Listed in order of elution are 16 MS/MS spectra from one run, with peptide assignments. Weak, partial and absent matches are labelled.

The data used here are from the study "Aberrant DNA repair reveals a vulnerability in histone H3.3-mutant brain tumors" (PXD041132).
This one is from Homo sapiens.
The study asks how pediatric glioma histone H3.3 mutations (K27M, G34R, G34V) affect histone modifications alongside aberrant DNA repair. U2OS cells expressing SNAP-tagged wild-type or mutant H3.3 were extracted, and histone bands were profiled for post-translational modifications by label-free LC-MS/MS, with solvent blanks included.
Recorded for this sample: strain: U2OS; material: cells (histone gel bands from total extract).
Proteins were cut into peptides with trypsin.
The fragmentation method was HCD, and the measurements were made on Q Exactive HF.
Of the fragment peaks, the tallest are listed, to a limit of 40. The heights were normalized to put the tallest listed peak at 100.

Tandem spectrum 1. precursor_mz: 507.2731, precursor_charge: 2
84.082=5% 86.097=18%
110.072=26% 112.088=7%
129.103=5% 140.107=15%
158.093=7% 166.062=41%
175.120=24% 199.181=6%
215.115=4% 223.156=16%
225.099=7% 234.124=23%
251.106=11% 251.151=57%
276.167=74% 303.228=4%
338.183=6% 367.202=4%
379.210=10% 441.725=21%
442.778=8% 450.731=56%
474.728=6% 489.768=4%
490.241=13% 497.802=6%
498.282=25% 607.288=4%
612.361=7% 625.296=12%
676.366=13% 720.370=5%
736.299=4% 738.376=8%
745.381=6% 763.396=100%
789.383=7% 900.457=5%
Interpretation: IHSTK[+56.0262]DTR - 85% or something unlisted - 15%
Formula: C42H72N14O15; Neutral mass: 1012.532 Da; Residues whose order the peaks leave open: T4-D6
Labelled peaks: 175.120 = y1; 276.167 = y2; 676.366 = y5; 763.396 = y6; 900.457 = y7; 450.731 = y7++; 251.151 = b2; 338.183 = b3; 738.376 = b6; 158.093 = y1-NH3; 745.381 = y6-H2O; 441.725 = y7-H2O++; 720.370 = b6-H2O; 223.156 = a2; 225.099 = internal HS; 86.097 = Imm-L/I; 110.072 = Imm-H; 112.088 = Imm-R-NH3

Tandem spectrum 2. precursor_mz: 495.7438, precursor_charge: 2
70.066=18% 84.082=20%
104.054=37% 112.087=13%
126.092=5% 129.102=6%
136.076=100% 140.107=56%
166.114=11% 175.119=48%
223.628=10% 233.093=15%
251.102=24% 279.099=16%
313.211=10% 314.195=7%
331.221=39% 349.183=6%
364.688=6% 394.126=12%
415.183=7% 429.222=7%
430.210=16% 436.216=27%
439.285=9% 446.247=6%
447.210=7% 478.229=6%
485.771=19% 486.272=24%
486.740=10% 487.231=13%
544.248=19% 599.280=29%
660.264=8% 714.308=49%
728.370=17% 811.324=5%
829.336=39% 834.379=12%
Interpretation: GGMK[+56.0262]DDRR - 90%
Formula: C38H67N15O14S; Neutral mass: 989.473 Da; Residues whose order the peaks leave open: G1-K4
Labelled peaks: 175.119 = y1; 331.221 = y2; 446.247 = y3; 430.210 = b4; 660.264 = b6; 313.211 = y2-H2O; 314.195 = y2-NH3; 429.222 = y3-NH3; 544.248 = y4-NH3; 728.370 = y5-NH3; 364.688 = y5-NH3++; 486.740 = parent-H2O++; 487.231 = parent-NH3++; 415.183 = internal K[+56.0262]DD; 104.054 = Imm-M; 112.087 = Imm-R-NH3

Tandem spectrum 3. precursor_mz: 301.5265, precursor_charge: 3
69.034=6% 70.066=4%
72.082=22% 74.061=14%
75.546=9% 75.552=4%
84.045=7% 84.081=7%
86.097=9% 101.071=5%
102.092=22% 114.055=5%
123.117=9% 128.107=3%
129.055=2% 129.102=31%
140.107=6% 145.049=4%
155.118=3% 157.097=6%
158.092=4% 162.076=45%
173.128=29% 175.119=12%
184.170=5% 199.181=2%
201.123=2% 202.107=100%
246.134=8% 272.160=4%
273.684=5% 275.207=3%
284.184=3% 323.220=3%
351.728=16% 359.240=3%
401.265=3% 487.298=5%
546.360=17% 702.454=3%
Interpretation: TVGVSK[+56.0262]KK - 85% or TVGVSKK[+56.0262]K - 5%
Same sequence; the site is what is uncertain.
Formula: C40H75N11O12; Neutral mass: 901.558 Da; Residues whose order the peaks leave open: S5-K6
Labelled peaks, assuming the first: 74.061 = y1++; 275.207 = y2; 546.360 = y4; 273.684 = y4++; 323.220 = y5++; 702.454 = y6; 351.728 = y6++; 401.265 = y7++; 201.123 = b2; 129.102 = y1-H2O; 173.128 = a2; 72.082 = Imm-V; 84.081 = Imm-K-NH3

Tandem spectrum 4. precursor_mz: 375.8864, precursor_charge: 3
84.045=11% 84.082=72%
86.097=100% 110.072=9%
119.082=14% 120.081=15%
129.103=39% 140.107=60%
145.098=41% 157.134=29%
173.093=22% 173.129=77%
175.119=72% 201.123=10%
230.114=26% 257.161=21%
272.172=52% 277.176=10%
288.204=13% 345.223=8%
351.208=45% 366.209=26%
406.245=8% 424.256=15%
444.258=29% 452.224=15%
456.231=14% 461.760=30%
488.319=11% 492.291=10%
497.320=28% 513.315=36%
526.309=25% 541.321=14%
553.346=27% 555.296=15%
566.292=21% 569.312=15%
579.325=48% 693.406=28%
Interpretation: EKK[+56.0262]MPK[+56.0262]PR - 25% or EK[+56.0262]KMPK[+56.0262]PR - 15% or something unlisted - 60%
Same sequence; the site is what is uncertain.
Neutral mass: 1124.637 Da
Labelled peaks, assuming the first: 175.119 = y1; 272.172 = y2; 553.346 = y4; 277.176 = y4++; 424.256 = b3-H2O; 555.296 = b4-H2O; 84.045 = Imm-E-H2O; 84.082 = Imm-K-NH3

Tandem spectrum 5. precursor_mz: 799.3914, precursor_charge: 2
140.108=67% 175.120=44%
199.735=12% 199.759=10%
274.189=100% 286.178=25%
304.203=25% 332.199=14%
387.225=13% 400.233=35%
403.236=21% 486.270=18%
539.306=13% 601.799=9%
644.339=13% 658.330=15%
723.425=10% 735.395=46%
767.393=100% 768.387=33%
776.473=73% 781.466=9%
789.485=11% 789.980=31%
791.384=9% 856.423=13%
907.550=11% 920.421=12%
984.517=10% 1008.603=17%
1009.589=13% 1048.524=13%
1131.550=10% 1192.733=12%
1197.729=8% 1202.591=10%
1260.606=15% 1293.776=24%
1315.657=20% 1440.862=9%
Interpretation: K[+72.0211]FAMKEM[+15.9949]GTPDVR - 70% or something unlisted - 30%
Neutral mass: 1596.768 Da
Labelled peaks: 175.120 = y1; 274.189 = y2; 486.270 = y4; 644.339 = y6; 791.384 = y7; 920.421 = y8; 1048.524 = y9; 856.423 = y8-CH4SO; 984.517 = y9-CH4SO; 1260.606 = b11-CH4SO; 767.393 = parent-CH4SO++

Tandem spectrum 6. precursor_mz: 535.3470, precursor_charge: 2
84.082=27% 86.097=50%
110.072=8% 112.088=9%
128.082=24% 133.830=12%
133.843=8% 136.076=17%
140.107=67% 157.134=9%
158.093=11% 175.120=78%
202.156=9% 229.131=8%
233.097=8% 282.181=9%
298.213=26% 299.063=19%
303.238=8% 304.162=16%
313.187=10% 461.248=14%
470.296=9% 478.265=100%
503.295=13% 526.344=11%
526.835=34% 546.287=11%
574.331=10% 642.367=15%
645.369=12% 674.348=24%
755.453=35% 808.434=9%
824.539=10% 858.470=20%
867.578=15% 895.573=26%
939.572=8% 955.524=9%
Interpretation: LK[+56.0262]IRGSLAR - 90%
Formula: C47H88N16O12; Neutral mass: 1068.679 Da; Residues whose order the peaks leave open: L1-K2, I3-R4, G5-L7
Labelled peaks: 175.120 = y1; 503.295 = y5; 298.213 = b2; 824.539 = b7; 895.573 = b8; 158.093 = y1-NH3; 229.131 = y2-NH3; 642.367 = y6-NH3; 755.453 = y7-NH3; 939.572 = y8-NH3; 470.296 = y8-NH3++; 867.578 = a8; 526.344 = parent-H2O++; 526.835 = parent-NH3++; 86.097 = Imm-L/I; 112.088 = Imm-R-NH3

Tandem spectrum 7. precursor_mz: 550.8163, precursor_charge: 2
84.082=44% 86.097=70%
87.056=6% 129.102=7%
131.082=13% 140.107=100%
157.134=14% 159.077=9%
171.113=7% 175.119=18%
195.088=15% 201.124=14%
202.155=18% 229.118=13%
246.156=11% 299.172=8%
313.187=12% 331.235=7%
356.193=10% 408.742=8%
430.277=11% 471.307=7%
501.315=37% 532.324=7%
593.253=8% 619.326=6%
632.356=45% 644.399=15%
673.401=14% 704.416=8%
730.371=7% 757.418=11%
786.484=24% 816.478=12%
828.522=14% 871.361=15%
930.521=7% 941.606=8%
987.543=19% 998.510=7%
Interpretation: IGNK[+56.0262]MAK[+56.0262]AR - 90%
Formula: C47H85N15O13S; Neutral mass: 1099.618 Da; Residues whose order the peaks leave open: none
Labelled peaks: 175.119 = y1; 246.156 = y2; 430.277 = y3; 501.315 = y4; 632.356 = y5; 816.478 = y6; 408.742 = y6++; 930.521 = y7; 987.543 = y8; 171.113 = b2; 356.193 = internal GNK[+56.0262]; 86.097 = Imm-L/I; 87.056 = Imm-N

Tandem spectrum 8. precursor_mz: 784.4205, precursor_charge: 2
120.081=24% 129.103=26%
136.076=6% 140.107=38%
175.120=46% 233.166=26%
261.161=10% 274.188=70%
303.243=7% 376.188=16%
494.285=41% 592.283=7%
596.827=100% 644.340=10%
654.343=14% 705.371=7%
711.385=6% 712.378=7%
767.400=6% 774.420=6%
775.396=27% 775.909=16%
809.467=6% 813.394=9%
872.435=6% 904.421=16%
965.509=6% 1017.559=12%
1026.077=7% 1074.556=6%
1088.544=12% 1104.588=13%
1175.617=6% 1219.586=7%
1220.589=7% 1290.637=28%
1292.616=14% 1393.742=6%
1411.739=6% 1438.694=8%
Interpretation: FLDASGAK[+56.0262]LDYRR - 40% or something unlisted - 60%
Neutral mass: 1566.826 Da
Labelled peaks: 175.120 = y1; 494.285 = y3; 596.827 = y10++; 654.343 = y11++; 261.161 = b2; 376.188 = b3; 1074.556 = b10; 592.283 = y4-NH3; 705.371 = y5-NH3; 1017.559 = y8-NH3; 1104.588 = y9-NH3; 1175.617 = y10-NH3; 1290.637 = y11-NH3; 1220.589 = b11-NH3; 233.166 = a2; 775.909 = parent-NH3++; 120.081 = Imm-F; 136.076 = Imm-Y

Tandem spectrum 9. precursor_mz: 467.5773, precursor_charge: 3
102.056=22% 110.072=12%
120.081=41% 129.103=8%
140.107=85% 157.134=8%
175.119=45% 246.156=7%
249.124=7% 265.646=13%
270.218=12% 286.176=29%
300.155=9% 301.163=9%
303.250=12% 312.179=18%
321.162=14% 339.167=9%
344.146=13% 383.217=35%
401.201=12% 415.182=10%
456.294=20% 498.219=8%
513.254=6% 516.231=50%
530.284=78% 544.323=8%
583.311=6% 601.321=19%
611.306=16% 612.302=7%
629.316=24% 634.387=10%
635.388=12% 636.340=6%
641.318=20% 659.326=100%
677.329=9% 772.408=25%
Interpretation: TK[+56.0262]DDIIEFAHR - 70% or something unlisted - 30%
Neutral mass: 1399.710 Da
Labelled peaks: 175.119 = y1; 312.179 = y2; 383.217 = y3; 530.284 = y4; 265.646 = y4++; 659.326 = y5; 772.408 = y6; 286.176 = b2; 401.201 = b3; 516.231 = b4; 629.316 = b5; 513.254 = y4-NH3; 641.318 = y5-H2O; 321.162 = y5-H2O++; 498.219 = b4-H2O; 611.306 = b5-H2O; 601.321 = a5; 300.155 = internal K[+56.0262]D; 344.146 = internal DDI; 415.182 = internal K[+56.0262]DD; 102.056 = Imm-E; 110.072 = Imm-H; 120.081 = Imm-F

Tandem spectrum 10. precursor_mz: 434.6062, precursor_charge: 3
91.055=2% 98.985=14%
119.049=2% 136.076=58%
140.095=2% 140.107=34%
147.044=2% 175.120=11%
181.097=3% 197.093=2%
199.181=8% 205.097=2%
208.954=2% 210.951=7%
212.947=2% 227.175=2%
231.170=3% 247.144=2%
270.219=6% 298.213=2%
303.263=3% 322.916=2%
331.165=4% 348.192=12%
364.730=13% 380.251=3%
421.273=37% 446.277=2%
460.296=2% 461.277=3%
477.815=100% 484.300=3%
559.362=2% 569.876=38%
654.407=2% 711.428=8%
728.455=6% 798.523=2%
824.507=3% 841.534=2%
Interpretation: YK[+56.0262]LLGGLAVRR - 90%
Formula: C60H104N18O14; Neutral mass: 1300.797 Da; Residues whose order the peaks leave open: G5-R10
Labelled peaks: 175.120 = y1; 728.455 = y7; 364.730 = y7++; 841.534 = y8; 421.273 = y8++; 477.815 = y9++; 569.876 = y10++; 380.251 = y10+++; 348.192 = b2; 461.277 = b3; 484.300 = y4-NH3; 654.407 = y6-NH3; 711.428 = y7-NH3; 824.507 = y8-NH3; 331.165 = b2-NH3; 199.181 = internal LL-CO; 227.175 = internal LL; 270.219 = internal K[+56.0262]L-CO; 298.213 = internal K[+56.0262]L; 136.076 = Imm-Y

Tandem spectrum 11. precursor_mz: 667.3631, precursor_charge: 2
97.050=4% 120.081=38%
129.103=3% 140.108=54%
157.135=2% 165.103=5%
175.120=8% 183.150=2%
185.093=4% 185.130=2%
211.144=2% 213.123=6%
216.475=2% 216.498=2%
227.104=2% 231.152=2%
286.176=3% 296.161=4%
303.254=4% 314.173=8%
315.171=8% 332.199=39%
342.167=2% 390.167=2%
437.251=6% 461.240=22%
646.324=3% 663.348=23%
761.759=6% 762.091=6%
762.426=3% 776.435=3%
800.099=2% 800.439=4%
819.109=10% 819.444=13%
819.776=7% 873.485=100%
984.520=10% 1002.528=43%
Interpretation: FK[+56.0262]EPLPEYVR - 90%
Formula: C64H96N14O17; Neutral mass: 1332.712 Da; Residues whose order the peaks leave open: F1-K2, P6-E7, Y8-V9
Labelled peaks: 175.120 = y1; 437.251 = y3; 663.348 = y5; 776.435 = y6; 873.485 = y7; 1002.528 = y8; 332.199 = b2; 461.240 = b3; 646.324 = y5-NH3; 984.520 = y8-H2O; 315.171 = b2-NH3; 183.150 = internal PL-CO; 211.144 = internal PL; 227.104 = internal EP; 286.176 = internal K[+56.0262]E-CO; 296.161 = internal K[+56.0262]E-H2O; 314.173 = internal K[+56.0262]E; 390.167 = internal PEY; 120.081 = Imm-F

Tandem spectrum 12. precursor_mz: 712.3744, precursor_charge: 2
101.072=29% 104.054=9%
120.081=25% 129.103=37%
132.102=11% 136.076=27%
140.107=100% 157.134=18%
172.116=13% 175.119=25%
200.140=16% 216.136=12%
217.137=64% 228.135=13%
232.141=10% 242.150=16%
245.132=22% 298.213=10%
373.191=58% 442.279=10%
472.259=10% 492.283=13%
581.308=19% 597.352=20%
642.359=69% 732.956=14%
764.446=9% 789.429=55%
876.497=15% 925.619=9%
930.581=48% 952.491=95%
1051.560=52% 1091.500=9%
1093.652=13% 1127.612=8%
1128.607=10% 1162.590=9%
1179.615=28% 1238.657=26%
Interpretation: MIQVYFPK[+56.0262]EGR - 90%
Formula: C66H102N16O17S; Neutral mass: 1422.734 Da; Residues whose order the peaks leave open: M1-I2, P7-E9
Labelled peaks: 175.119 = y1; 232.141 = y2; 642.359 = y5; 789.429 = y6; 952.491 = y7; 1051.560 = y8; 1179.615 = y9; 245.132 = b2; 373.191 = b3; 472.259 = b4; 1162.590 = y9-NH3; 581.308 = y9-H2O++; 217.137 = a2; 200.140 = internal QV-CO; 228.135 = internal QV; 242.150 = internal IQ; 101.072 = Imm-Q; 104.054 = Imm-M; 120.081 = Imm-F; 136.076 = Imm-Y

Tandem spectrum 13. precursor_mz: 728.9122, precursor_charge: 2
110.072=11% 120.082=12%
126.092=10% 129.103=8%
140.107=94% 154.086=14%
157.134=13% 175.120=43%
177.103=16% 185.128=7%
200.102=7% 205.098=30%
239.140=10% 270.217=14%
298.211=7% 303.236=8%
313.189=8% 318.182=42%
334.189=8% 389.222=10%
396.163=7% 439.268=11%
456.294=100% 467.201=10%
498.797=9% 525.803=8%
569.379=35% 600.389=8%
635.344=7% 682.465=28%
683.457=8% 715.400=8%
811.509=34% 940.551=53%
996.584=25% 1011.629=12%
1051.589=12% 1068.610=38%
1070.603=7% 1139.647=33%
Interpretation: GFLAQEELLPK[+56.0262]R - 90%
Formula: C67H109N17O19; Neutral mass: 1455.810 Da; Residues whose order the peaks leave open: G1-F2, P10-K11
Labelled peaks: 175.120 = y1; 456.294 = y3; 569.379 = y4; 682.465 = y5; 811.509 = y6; 940.551 = y7; 1068.610 = y8; 1139.647 = y9; 205.098 = b2; 318.182 = b3; 389.222 = b4; 439.268 = y3-NH3; 1051.589 = y8-NH3; 525.803 = y8-H2O++; 177.103 = a2; 157.134 = internal LA-CO; 185.128 = internal LA; 200.102 = internal AQ; 313.189 = internal LAQ; 120.082 = Imm-F

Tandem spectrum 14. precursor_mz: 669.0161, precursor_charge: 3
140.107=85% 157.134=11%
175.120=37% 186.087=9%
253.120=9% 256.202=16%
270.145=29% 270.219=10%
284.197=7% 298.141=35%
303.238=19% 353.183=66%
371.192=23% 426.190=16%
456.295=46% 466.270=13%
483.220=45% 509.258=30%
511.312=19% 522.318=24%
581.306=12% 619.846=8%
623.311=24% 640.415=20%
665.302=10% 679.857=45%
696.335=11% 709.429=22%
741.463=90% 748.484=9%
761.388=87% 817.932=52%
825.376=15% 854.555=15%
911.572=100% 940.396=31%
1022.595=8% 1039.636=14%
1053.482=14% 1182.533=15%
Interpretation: K[+56.0262]VPGVTAIELDEDTGTFR with an M+1 precursor - 70% or something unlisted - 30%
Neutral mass: 2004.026 Da (M+1 peak)
Labelled peaks: 175.120 = y1; 581.306 = y5; 696.335 = y6; 825.376 = y7; 940.396 = y8; 1053.482 = y9; 1182.533 = y10; 284.197 = b2; 709.429 = b7; 157.134 = a1; 256.202 = a2

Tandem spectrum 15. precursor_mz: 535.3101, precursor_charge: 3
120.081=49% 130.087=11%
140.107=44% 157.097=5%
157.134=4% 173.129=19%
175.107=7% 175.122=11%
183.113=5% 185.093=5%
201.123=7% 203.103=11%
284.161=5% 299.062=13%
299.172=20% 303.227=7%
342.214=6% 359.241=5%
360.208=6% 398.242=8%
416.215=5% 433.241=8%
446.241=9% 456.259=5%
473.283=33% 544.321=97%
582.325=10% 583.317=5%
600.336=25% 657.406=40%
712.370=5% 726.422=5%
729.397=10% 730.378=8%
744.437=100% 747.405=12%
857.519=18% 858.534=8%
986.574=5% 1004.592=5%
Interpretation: TTVNK[+56.0262]FLSLANK[+56.0262]R - 90%
Formula: C72H122N20O21; Neutral mass: 1602.908 Da; Residues whose order the peaks leave open: V3-N4, K12-R13
Labelled peaks: 359.241 = y2; 473.283 = y3; 544.321 = y4; 657.406 = y5; 744.437 = y6; 857.519 = y7; 1004.592 = y8; 203.103 = b2; 416.215 = b4; 600.336 = b5; 747.405 = b6; 342.214 = y2-NH3; 456.259 = y3-NH3; 726.422 = y6-H2O; 986.574 = y8-H2O; 185.093 = b2-H2O; 284.161 = b3-H2O; 582.325 = b5-H2O; 729.397 = b6-H2O; 730.378 = b6-NH3; 175.107 = a2; 173.129 = internal TV-CO; 183.113 = internal TV-H2O; 201.123 = internal TV; 299.172 = internal NK[+56.0262]; 398.242 = internal VNK[+56.0262]; 446.241 = internal NK[+56.0262]F; 120.081 = Imm-F

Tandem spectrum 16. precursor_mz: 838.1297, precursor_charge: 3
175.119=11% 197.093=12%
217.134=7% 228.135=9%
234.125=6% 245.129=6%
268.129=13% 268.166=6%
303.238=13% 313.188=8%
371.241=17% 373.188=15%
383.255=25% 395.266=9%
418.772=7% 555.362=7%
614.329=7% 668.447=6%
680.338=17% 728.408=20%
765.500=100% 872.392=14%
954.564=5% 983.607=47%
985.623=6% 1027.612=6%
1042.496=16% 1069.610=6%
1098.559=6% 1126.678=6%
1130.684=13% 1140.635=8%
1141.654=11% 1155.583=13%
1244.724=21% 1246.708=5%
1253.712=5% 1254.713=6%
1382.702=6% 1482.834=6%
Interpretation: GLPFQANAQDIINFFAPLK[+56.0262]PVR - 90%
Formula: C119H182N30O30; Neutral mass: 2511.367 Da; Residues whose order the peaks leave open: G1-P3, F4-A6, N7-D10, P20-V21
Labelled peaks: 175.119 = y1; 371.241 = y3; 555.362 = y4; 668.447 = y5; 765.500 = y6; 383.255 = y6++; 418.772 = y7++; 983.607 = y8; 1130.684 = y9; 1244.724 = y10; 268.166 = b3; 614.329 = b6; 1042.496 = b10; 1155.583 = b11; 1382.702 = b13; 217.134 = internal PF-CO; 228.135 = internal IN; 245.129 = internal PF; 373.188 = internal PFQ; 395.266 = internal PLK[+56.0262]